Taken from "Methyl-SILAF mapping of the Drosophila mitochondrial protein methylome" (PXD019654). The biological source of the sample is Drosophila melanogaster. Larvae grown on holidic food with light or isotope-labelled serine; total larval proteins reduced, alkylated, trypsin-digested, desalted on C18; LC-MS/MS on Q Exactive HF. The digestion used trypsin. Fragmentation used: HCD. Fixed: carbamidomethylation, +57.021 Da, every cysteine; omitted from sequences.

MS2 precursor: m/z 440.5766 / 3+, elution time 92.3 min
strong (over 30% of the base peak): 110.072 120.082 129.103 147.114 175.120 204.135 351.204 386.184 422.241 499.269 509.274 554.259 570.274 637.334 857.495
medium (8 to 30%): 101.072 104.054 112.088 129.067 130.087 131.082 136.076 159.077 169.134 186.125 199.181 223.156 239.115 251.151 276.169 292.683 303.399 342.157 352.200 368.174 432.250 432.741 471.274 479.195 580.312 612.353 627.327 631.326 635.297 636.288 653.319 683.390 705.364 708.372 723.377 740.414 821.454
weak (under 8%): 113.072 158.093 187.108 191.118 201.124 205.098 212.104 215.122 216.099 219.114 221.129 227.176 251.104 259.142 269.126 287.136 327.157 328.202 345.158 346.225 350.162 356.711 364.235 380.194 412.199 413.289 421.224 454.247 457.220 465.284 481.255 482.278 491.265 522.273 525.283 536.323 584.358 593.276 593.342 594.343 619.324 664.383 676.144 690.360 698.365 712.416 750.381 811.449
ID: FTHILAGASAFGK
P(correct): 99%
Precursor error: +3.5 ppm
Cleavages seen: 10 of 12
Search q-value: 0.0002
From protein: LD07532p (wal, Q7KLW5)
Protein positions: 114-126
Measured neutral mass: 1318.708 Da
Order not fixed by the main ion series: F1-H3
Labelled peaks: internal AG-CO 101.072, immonium H 110.072, immonium F 120.082, internal AG 129.067, y1-H2O 129.103, y1-NH3 130.087, internal AS-CO 131.082, y1 147.114, internal AS 159.077, y2-H2O 186.125, y2-NH3 187.108, internal AF-CO 191.118, internal IL-CO 199.181, y2 204.135, internal FG 205.098, internal GAS 216.099, internal AF 219.114, a2 221.129, internal HI-CO 223.156, internal IL 227.176, internal TH 239.115, internal HI 251.151, internal AGAS 287.136, y3 351.204, internal THI 352.200, internal HIL 364.235, b3-H2O 368.174, b3 386.184, y4 422.241, internal THIL 465.284, a4 471.274, b4-H2O 481.255, y5-H2O 491.265, b4 499.269, y5 509.274, y6 580.312, a5 584.358, b5-H2O 594.343, b5 612.353, y7-H2O 619.324, y7 637.334, b6 683.390, y8-H2O 690.360, y8 708.372, a7 712.416, b7 740.414, b8 811.449, y9 821.454